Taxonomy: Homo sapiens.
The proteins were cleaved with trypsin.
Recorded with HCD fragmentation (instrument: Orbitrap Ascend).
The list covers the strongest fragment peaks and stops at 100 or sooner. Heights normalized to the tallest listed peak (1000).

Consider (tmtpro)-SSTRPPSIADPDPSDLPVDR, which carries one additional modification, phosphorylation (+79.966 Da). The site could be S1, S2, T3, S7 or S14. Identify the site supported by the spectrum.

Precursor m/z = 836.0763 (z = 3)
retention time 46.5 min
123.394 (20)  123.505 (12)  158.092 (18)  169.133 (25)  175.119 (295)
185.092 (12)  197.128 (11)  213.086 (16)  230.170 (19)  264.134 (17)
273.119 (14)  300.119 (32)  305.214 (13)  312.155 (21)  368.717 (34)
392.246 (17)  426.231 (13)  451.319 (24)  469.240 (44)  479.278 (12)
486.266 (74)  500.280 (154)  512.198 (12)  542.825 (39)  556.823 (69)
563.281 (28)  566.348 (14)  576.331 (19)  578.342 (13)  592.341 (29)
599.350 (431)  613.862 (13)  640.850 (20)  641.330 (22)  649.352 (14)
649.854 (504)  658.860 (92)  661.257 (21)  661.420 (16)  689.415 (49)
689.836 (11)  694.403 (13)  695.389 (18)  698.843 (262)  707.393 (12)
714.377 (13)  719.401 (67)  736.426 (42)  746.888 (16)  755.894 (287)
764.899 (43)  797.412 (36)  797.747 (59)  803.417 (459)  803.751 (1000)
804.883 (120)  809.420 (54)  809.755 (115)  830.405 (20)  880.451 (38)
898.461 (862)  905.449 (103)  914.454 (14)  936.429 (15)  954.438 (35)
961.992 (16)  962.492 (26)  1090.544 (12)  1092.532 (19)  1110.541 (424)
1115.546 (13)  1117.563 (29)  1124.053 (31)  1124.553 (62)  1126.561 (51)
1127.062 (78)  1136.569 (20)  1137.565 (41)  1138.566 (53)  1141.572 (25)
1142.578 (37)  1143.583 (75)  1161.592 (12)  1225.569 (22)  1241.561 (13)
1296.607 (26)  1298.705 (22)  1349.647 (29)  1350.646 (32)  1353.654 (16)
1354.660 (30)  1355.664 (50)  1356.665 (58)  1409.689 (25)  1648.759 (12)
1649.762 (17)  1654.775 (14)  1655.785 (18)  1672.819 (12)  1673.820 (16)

Ion(s) b4^2 at 368.717 and b4 at 736.426: match for S7, no match for T3. What is seen for b4^2 at 368.717, b2 at 479.278 and b4 at 736.426 fits S7 and does not fit S2. There is a fit between b4^2 at 368.717, b1 at 392.246 and b4 at 736.426 and S7, and none between b4^2 at 368.717, b1 at 392.246 and b4 at 736.426 and S1. The position is S7, as in (tmtpro)-SSTRPPS(ph)IADPDPSDLPVDR.

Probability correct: 99%
Peak annotations:
158.092 → y1-NH3
169.133 → int(PV-CO)
175.119 → y1
185.092 → int(PS)
197.128 → int(PV)
213.086 → int(DP)
273.119 → y2-NH3
300.119 → int(DPS)
305.214 → tag ion
312.155 → int(PVD)
368.717 → b4^2
392.246 → b1
469.240 → y4-NH3
479.278 → b2
486.266 → y4
500.280 → b7-H3PO4^2
512.198 → int(PDPSD)
556.823 → b8-H3PO4^2
592.341 → b9-H3PO4^2
599.350 → y5
641.330 → b9^2
649.854 → b10-H3PO4^2
661.257 → int(PPS(ph)IAD)
689.836 → b10-H2O^2
698.843 → b10^2
714.377 → y6
719.401 → b4-NH3
736.426 → b4
755.894 → b12-H3PO4^2
803.417 → p-H3PO4^3
803.751 → p-H3PO4^3 13C
804.883 → b12^2
830.405 → p-NH3^3
880.451 → y8-H2O
898.461 → y8
905.449 → b15-H3PO4^2
954.438 → b15^2
961.992 → b16-H3PO4^2
962.492 → b16-H3PO4^2 13C
1092.532 → y10-H2O
1110.541 → y10
1117.563 → b19-H3PO4^2
1225.569 → y11
1296.607 → y12
1298.705 → b10-H3PO4
1409.689 → y13
1672.819 → y16-H3PO4
1673.820 → y16-H3PO4 13C